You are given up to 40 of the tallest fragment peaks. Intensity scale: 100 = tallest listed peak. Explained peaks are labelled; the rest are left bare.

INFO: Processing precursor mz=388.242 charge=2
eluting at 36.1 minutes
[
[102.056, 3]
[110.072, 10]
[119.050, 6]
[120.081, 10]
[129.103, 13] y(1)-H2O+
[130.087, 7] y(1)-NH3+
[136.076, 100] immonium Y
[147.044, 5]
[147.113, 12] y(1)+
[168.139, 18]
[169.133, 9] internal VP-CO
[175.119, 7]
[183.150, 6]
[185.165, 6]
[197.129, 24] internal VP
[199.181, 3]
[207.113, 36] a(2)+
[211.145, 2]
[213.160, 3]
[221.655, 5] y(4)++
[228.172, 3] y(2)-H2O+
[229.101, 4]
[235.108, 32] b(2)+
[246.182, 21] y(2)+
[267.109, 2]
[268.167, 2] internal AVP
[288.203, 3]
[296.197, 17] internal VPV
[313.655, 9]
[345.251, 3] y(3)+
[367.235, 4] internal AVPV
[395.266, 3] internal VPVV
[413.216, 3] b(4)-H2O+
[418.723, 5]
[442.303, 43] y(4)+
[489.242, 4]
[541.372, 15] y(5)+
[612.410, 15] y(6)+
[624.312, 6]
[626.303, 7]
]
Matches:
* YAVPVVK - high, 99%
Modified residues: none | Intensity explained: 75% | Bond coverage: 6 of 6 | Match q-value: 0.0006 | Source protein: Unconventional myosin-Ic (MYO1C, O00159) | Termini: one end was not made by the enzyme | Residues the ladder does not order: none

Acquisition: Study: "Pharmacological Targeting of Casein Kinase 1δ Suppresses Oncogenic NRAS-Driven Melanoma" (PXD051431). The sample comes from Homo sapiens. The sample: strain: SK-MEL-103; material: cells; treatment: bait: FLAG-S-NRAS Q61R; extract: tandem affinity purification (anti-FLAG then S-protein). Enzymatic digestion was performed using trypsin. These are HCD spectra acquired on Q Exactive.